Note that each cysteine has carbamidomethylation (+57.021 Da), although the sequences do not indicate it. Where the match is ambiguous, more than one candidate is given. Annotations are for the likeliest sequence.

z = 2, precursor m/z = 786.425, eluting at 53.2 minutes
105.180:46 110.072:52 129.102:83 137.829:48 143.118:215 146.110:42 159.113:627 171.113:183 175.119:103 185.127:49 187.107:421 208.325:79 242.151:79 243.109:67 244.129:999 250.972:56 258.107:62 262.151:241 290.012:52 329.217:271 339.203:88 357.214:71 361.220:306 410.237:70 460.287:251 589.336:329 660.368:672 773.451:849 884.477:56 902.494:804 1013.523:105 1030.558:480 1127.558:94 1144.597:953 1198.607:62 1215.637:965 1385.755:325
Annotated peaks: 175.119 = y1, 262.151 = y2, 361.220 = y3, 460.287 = y4, 589.336 = y5, 660.368 = y6, 773.451 = y7, 902.494 = y8, 1030.558 = y9, 1144.597 = y10, 1215.637 = y11, 187.107 = b2, 244.129 = b3, 357.214 = b4, 884.477 = y8-18, 1013.523 = y9-17, 1198.607 = y11-17, 339.203 = b4-18, 410.237 = b5-18, 159.113 = a2, 329.217 = a4, 143.118 = int GL-28, 171.113 = int GL, 185.127 = int LA, 242.151 = int GLA, 243.109 = int NQ, 258.107 = int QE
What it could be:
- SVGLANQELAEVVSR	0.99
Mods: none
Molecular formula: C66H114N20O24
Theoretical neutral mass: 1570.8315 Da
Explained intensity: 91%
Bond coverage: 13 of 14
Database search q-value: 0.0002
From protein: Arginase-2, mitochondrial (ARG2, P78540)
Taxon: Homo sapiens
Observed mass: 1570.835 Da
Residues the ladder does not order: S1-V2

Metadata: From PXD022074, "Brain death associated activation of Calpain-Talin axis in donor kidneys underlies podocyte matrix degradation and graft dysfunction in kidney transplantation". organism=Homo sapiens. Conditions of this sample: run type: fraction series; material: kidney cortex biopsy, pooled; fraction: gel slice 16. Enzyme: trypsin. Acquisition was done on Q Exactive HF.